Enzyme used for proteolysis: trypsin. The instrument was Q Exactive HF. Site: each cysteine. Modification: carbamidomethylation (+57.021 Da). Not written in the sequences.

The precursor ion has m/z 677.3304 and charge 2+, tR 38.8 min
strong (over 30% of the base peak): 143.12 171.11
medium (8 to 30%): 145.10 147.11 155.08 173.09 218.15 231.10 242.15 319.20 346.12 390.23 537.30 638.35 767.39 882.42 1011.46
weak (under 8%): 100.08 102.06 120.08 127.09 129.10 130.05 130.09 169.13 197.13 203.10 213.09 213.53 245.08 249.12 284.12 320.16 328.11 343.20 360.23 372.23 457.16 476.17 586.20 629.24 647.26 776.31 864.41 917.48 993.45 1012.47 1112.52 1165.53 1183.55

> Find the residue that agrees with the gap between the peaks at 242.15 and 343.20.
Gap 101.05: threonine (T), residue mass 101.05.

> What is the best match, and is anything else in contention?
GIATEDETFATAK, 99%

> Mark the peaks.
147.11 is y1, 218.15 is y2, 319.20 is y3, 390.23 is y4, 537.30 is y5, 638.35 is y6, 767.39 is y7, 882.42 is y8, 1011.46 is y9, 1112.52 is y10, 1183.55 is y11, 171.11 is b2, 242.15 is b3, 343.20 is b4, 129.10 is y1-H2O, 130.09 is y1-NH3, 372.23 is y4-H2O, 864.41 is y8-H2O, 993.45 is y9-H2O, 1165.53 is y11-H2O, 143.12 is a2, 145.10 is int(AT-CO), 155.08 is int(AT-H2O), 173.09 is int(AT), 203.10 is int(TE-CO), 213.09 is int(TE-H2O), 231.10 is int(TE), 245.08 is int(ED), 249.12 is int(TF), 320.16 is int(TFA), 328.11 is int(TED-H2O), 346.12 is int(TED), 102.06 is Imm-E, 120.08 is Imm-F

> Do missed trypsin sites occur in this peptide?
Missed cleavages: none.

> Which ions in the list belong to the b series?
b2, b3 and b4.

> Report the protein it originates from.
3-hydroxyacyl-CoA dehydrogenase NAD-binding protein (HYPDE_40953, N0B8A9, Hyphomicrobium denitrificans), residues 174 to 186.

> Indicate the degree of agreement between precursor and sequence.
Computed m/z 677.3303, giving +0.2 ppm error.